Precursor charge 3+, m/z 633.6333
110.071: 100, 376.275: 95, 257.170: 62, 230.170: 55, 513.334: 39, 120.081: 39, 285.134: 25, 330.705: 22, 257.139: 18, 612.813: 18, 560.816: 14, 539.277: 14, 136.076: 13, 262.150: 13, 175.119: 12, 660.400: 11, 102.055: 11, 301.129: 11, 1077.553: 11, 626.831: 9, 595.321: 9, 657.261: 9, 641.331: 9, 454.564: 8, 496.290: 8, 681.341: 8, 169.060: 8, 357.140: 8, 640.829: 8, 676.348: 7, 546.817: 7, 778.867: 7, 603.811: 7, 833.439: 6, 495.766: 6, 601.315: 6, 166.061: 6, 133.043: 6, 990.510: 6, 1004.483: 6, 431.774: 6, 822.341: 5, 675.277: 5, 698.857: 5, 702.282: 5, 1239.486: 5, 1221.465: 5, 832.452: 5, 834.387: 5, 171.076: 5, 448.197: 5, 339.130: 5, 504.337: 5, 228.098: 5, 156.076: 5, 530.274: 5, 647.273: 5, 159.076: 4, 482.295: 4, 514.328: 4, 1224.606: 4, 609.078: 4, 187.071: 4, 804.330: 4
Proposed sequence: EGSTYHFSGTGDFHK(+229.16) (prob. 99%)
Error: -0.9 ppm
Explained intensity: 77%
Bonds covered: 9 of 14
Taxon: Gallus gallus
Peak identities: 376.275 y1; 513.334 y2; 257.170 y2²⁺; 660.400 y3; 330.705 y3²⁺; 832.452 y5; 990.510 y7; 495.766 y7²⁺; 1077.553 y8; 539.277 y8²⁺; 1224.606 y9; 612.813 y9²⁺; 681.341 y10²⁺; 187.071 b2; 675.277 b6; 822.341 b7; 1239.486 b12; 530.274 y8-H2O²⁺; 603.811 y9-H2O²⁺; 169.060 b2-H2O; 357.140 b4-H2O; 657.261 b6-H2O; 804.330 b7-H2O; 1221.465 b12-H2O; 102.055 a1; 159.076 a2; 647.273 a6; 257.139 int HF-CO; 285.134 int HF; 301.129 int YH; 448.197 int YHF; 110.071 imm. H; 120.081 imm. F; 136.076 imm. Y; 230.170 cleaved tag

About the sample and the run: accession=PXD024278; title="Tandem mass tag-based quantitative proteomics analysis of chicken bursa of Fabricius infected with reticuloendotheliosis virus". The sample was obtained from Gallus gallus. Experimental condition: strain: specific-pathogen-free chicken; material: bursa of Fabricius; fraction: 5. Enzymatic digestion was performed using trypsin. Run on Q Exactive Plus, fragmented with HCD.